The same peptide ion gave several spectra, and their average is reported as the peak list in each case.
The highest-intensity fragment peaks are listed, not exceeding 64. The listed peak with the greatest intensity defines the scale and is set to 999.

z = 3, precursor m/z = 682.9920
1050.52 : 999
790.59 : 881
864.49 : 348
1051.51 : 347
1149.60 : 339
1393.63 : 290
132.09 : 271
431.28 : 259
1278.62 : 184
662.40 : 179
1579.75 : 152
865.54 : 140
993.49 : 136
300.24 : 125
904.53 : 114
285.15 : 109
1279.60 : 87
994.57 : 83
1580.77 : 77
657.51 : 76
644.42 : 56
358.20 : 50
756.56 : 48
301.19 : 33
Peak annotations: 644.42 (y5-H2O); 662.40 (y5); 790.59 (y13²⁺); 864.49 (y7); 865.54 (y7 13C); 993.49 (y8); 994.57 (y8 13C); 1050.52 (y9); 1051.51 (y9 13C); 1149.60 (y10); 1278.62 (y11); 1279.60 (y11 13C); 1393.63 (y12); 1579.75 (y13); 1580.77 (y13 13C)
Best candidate: LQLIWDEVGESDEDRDK 0.99
Modified residues: none; Calculated monoisotopic mass: 2045.9542 Da; Intensity explained: 80%; Cleavages seen: 8 of 16

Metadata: The sample derives from Zea mays. Ions fragmented via HCD. Fragment masses are of low resolution, good to about 0.5 m/z.